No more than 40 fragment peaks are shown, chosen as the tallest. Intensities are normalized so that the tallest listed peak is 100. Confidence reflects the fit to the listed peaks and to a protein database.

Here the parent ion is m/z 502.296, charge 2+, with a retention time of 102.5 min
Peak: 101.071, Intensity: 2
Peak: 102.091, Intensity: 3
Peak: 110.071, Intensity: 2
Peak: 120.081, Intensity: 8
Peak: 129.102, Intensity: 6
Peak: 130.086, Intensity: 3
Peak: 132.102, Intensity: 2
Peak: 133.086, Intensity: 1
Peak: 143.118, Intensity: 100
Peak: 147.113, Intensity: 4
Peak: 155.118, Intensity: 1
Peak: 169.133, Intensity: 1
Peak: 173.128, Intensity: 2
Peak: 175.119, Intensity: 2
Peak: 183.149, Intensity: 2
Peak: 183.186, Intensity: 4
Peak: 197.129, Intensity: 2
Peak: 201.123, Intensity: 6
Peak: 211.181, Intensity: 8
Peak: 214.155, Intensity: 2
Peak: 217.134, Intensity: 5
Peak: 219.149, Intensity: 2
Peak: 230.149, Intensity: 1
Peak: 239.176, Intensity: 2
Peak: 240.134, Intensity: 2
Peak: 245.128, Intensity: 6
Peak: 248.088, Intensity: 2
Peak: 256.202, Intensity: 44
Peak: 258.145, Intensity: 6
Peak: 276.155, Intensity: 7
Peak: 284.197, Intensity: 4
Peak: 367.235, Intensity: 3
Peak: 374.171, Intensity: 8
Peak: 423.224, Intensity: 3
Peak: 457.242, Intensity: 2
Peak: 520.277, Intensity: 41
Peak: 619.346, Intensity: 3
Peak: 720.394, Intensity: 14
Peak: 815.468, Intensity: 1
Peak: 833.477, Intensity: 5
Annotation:
y1	147.113
y2	276.155
y3	423.224
y4	520.277
y5	619.346
y6	720.394
y7	833.477
b2	284.197
y1-H2O	129.102
y1-NH3	130.086
y2-H2O	258.145
y7-H2O	815.468
b3-H2O	367.235
a1	143.118
a2	256.202
int(VP-CO)	169.133
int(TV-CO)	173.128
int(VP)	197.129
int(TV)	201.123
int(PF-CO)	217.134
int(PF)	245.128
int(PFE)	374.171
immonium F	120.081
Peptide: (+57.02)-LLTVPFEK (0.90)
Chemical formula: C48H78N10O13; Calculated mass: 1002.5750 Da; Explained intensity: 88%; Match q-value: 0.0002; Protein match: 6-phosphogluconolactonase (PGLS, O95336); Protein positions: 247-254; Taxon: Homo sapiens; Order not shown by the fragments: none

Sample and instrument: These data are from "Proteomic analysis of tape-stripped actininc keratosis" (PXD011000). Sample organism: Homo sapiens. Sample conditions: material: skin stratum corneum (tape strip); clinical group: actinic keratosis lesion. Peptides were generated by digestion with trypsin. The mass spectrometer used was Q Exactive, with HCD as the fragmentation method.